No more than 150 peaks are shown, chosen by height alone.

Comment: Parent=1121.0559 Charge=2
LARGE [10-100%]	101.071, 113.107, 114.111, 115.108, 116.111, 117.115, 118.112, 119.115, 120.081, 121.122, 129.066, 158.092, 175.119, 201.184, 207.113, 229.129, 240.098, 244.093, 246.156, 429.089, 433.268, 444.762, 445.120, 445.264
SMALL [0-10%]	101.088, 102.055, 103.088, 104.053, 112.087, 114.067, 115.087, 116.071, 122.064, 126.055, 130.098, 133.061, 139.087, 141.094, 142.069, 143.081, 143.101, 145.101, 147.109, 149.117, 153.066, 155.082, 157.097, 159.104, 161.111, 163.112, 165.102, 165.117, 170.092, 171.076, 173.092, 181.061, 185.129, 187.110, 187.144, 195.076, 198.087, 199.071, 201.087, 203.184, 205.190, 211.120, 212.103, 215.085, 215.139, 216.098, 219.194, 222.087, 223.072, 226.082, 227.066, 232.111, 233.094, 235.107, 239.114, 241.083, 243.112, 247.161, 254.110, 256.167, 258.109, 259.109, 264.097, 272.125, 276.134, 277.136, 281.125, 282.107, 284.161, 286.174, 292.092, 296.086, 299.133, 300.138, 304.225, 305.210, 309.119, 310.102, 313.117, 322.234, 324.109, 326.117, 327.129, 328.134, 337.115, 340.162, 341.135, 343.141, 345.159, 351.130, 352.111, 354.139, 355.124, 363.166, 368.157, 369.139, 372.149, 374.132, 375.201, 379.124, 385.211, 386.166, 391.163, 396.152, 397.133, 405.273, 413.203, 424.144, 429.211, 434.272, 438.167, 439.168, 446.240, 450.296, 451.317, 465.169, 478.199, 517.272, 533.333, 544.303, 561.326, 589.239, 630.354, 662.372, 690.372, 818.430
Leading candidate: [iTRAQ8plex]-QQEQSFQDQSTLAAEAR - 99%
Modifications: an iTRAQ 8-plex tag on the N-terminus; Molecular formula: C86[13C]7H149N28[15N]O35; Monoisotopic mass: 2240.0976 Da; Intensity explained: 43%; Protein match: tRNA-splicing endonuclease subunit Sen34 (Tsen34, A0ABK0L8H2); Protein positions: 106-122; Precursor neutral mass: 2240.097 Da
Assignments:
ion	m/z
imm. Q	101.071
imm. E	102.055
imm. R-NH3	112.087
tag reporter	113.107
tag reporter	114.111
tag reporter	115.108
tag reporter	116.111
tag reporter	117.115
tag reporter	118.112
tag reporter	119.115
tag reporter	121.122
y1-NH3	158.092
y1	175.119
y2-NH3	229.129
y2	246.156
y2 isotope	247.161
whole tag	305.210
y3	375.201
a1	405.273
y4-NH3	429.211
b1	433.268
b1 isotope	434.272
y4	446.240
y5	517.272
a2	533.333
b2-NH3	544.303
b2	561.326
y6	630.354
a3	662.372
b3	690.372
b4	818.430

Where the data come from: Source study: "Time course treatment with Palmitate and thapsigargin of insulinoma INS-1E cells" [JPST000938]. The sample derives from Rattus rattus. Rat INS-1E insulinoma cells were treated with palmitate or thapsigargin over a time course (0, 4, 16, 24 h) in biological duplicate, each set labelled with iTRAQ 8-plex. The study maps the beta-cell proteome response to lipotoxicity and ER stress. The proteins underwent trypsin digestion. Spectra were recorded on LTQ Orbitrap Velos using HCD fragmentation.